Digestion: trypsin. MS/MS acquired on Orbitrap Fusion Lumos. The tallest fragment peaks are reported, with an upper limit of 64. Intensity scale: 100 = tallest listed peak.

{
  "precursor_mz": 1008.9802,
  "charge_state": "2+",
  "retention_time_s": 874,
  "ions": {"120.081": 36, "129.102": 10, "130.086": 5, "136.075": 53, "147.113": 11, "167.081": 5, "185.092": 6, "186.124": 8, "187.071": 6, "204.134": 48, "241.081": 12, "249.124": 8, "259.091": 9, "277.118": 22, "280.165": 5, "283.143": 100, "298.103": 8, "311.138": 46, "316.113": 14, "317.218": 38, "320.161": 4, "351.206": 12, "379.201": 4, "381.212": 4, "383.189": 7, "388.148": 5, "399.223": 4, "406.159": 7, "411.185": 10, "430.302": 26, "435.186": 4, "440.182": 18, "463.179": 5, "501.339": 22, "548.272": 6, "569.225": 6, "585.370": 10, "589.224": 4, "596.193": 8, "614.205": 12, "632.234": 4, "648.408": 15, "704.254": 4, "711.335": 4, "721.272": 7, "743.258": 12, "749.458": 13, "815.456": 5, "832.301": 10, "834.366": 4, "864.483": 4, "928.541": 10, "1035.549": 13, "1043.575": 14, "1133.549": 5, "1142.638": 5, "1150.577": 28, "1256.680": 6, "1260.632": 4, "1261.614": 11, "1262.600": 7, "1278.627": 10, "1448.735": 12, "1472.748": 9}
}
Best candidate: YFEEGLQDGNDTFALLGK
Confidence: 0.99
Mods: none; Explained intensity: 76%; Backbone bonds with an ion: 14 of 17; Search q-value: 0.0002; Neutral mass: 2015.946 Da; Order not fixed by the main ion series: Y1-F2, G5-L6, G9-N10
Peak annotations:
147.113 → y1
204.134 → y2
317.218 → y3
430.302 → y4
501.339 → y5
648.408 → y6
749.458 → y7
864.483 → y8
1035.549 → y10
1150.577 → y11
1278.627 → y12
1448.735 → y14
311.138 → b2
440.182 → b3
569.225 → b4
129.102 → y1-H2O
130.086 → y1-NH3
186.124 → y2-H2O
1133.549 → y11-NH3
1260.632 → y12-H2O
1261.614 → y12-NH3
283.143 → a2
187.071 → internal EG
241.081 → internal EE-H2O
249.124 → internal TF
259.091 → internal EE
277.118 → internal FE
298.103 → internal EEG-H2O
316.113 → internal EEG
320.161 → internal TFA
388.148 → internal GNDT
406.159 → internal FEE
435.186 → internal DTFA
463.179 → internal FEEG
120.081 → imm(F)
136.075 → imm(Y)